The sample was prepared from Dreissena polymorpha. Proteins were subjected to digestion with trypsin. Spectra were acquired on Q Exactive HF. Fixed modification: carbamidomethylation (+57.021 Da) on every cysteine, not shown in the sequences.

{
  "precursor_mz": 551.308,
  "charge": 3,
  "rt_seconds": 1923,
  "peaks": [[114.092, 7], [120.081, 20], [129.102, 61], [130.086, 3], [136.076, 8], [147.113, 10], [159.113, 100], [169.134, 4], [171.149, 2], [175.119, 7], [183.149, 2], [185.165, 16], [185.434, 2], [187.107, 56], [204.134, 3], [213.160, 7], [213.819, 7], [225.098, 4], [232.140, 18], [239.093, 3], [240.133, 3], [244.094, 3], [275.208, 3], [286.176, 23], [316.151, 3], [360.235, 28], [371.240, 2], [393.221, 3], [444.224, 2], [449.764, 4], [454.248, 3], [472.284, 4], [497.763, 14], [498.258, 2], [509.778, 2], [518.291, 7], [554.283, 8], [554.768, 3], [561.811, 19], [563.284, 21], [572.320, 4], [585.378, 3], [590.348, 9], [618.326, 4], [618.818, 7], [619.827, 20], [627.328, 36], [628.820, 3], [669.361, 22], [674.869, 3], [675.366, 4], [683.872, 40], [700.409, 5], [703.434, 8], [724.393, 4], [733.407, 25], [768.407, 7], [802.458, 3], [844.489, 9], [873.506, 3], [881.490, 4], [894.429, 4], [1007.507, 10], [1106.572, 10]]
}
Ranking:
1. SVVLMSHLGRPDGRK [99%]
Modified residues: none | Calculated monoisotopic mass: 1650.8988 Da | Share of listed intensity explained: 65% | Cleavages seen: 10 of 14 | Measured neutral mass: 1650.902 Da | Stretches of unproven order: S1-V2, G9-R10, P11-D12, G13-R14
Fragment annotation: y1-H2O 129.102, y1-NH3 130.086, y1 147.113, a2 159.113, int(VL-CO) 185.165, b2 187.107, int(VL) 213.160, int(SH) 225.098, b3 286.176, y3 360.235, y7++ 393.221, y8++ 449.764, y9-NH3++ 509.778, y9++ 518.291, y10++ 561.811, y5 572.320, y11-H2O++ 618.326, y11-NH3++ 618.818, y11++ 627.328, y12-H2O++ 674.869, y12-H2O++ M+1 675.366, y12++ 683.872, y13-H2O++ 724.393, y13++ 733.407, y7-NH3 768.407, y8-NH3 881.490